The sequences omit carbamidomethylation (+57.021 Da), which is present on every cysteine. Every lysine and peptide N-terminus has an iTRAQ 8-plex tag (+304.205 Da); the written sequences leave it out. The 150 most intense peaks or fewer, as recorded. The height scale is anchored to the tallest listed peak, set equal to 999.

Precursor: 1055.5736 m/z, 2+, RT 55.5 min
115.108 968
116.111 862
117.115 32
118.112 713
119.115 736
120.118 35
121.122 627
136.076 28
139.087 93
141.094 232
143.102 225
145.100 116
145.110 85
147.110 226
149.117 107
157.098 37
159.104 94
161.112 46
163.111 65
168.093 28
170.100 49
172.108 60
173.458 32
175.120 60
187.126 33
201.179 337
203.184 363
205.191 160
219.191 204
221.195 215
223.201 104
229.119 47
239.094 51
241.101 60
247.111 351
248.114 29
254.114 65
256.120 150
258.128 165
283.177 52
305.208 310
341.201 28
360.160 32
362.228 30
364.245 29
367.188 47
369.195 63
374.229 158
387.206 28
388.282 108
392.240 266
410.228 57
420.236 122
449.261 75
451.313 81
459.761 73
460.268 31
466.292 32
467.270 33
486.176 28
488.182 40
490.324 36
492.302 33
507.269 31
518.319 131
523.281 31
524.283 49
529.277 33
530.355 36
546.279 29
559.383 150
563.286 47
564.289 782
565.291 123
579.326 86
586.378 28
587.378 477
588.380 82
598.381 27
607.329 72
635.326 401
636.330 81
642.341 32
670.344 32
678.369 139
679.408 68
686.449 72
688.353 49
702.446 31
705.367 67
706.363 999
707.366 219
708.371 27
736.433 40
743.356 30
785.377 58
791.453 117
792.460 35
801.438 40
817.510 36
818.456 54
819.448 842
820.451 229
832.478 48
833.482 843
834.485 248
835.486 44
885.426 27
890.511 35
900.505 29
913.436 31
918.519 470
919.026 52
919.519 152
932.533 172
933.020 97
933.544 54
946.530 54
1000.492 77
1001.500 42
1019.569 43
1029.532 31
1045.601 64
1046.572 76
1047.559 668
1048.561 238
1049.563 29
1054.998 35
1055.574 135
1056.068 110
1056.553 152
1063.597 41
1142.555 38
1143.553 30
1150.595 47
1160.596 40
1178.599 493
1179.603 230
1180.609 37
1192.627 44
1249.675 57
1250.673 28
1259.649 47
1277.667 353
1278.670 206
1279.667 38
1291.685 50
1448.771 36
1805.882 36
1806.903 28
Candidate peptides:
  SGDAAIVEMVPGKPM (99%)
Modified residues: only the fixed ones
Calculated monoisotopic mass: 2109.1424 Da
Precursor mass error: -4.6 ppm
Matched intensity: 69%
Cleavages seen: 13 of 14
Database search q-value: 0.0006
Neutral mass: 2109.133 Da
Specificity: one end was not made by the enzyme
Order taken from the database: P14-M15
Fragment matches: reporter ion 115.11 | reporter ion 116.11 | reporter ion 117.12 | reporter ion 118.11 | reporter ion 119.12 | reporter ion 120.12 | reporter ion 121.12 | VE internal 229.12 | y2 247.11 | y2 isotope 248.11 | VEM internal 360.16 | a1 364.25 | b1 392.24 | b2 449.26 | GK internal 490.32 | KP internal 530.36 | b3-H2O 546.28 | b3 564.29 | b3 isotope 565.29 | PGK internal 587.38 | PGK internal isotope 588.38 | a4 607.33 | b4 635.33 | b4 isotope 636.33 | a5 678.37 | y3 679.41 | VPGK internal 686.45 | b5-H2O 688.35 | b5 706.36 | b5 isotope 707.37 | b5 2nd isotope 708.37 | y4 736.43 | a6 791.45 | a6 isotope 792.46 | b6-H2O 801.44 | b6 819.45 | b6 isotope 820.45 | y5 833.48 | y5 isotope 834.49 | y5 2nd isotope 835.49 | b7-H2O 900.51 | b7 918.52 | b7 isotope 919.52 | b13²⁺ 932.53 | a8 1019.57 | b8-H2O 1029.53 | p-H2O²⁺ 1046.57 | b8 1047.56 | b8 isotope 1048.56 | b8 2nd isotope 1049.56 | p²⁺ 1055.57 | p²⁺ isotope 1056.07 | y7 1063.60 | a9 1150.60 | b9-H2O 1160.60 | b9 1178.60 | b9 isotope 1179.60 | b9 2nd isotope 1180.61 | y8 1192.63 | a10 1249.68 | a10 isotope 1250.67 | b10-H2O 1259.65 | b10 1277.67 | b10 isotope 1278.67 | b10 2nd isotope 1279.67 | y9 1291.69

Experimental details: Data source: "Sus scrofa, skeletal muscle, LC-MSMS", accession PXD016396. Sample origin: Sus scrofa domesticus. Sample details: run type: fraction series; strain: Duroc x Landrace x Large White crossbred; material: longissimus dorsi skeletal muscle; multiplexed diets: control (1.31% lysine), lysine deficiency (0.83% lysine), lysine rescue, pooled reference; fraction: 14. Protease used: trypsin. Spectra from Orbitrap Fusion, fragmentation method HCD.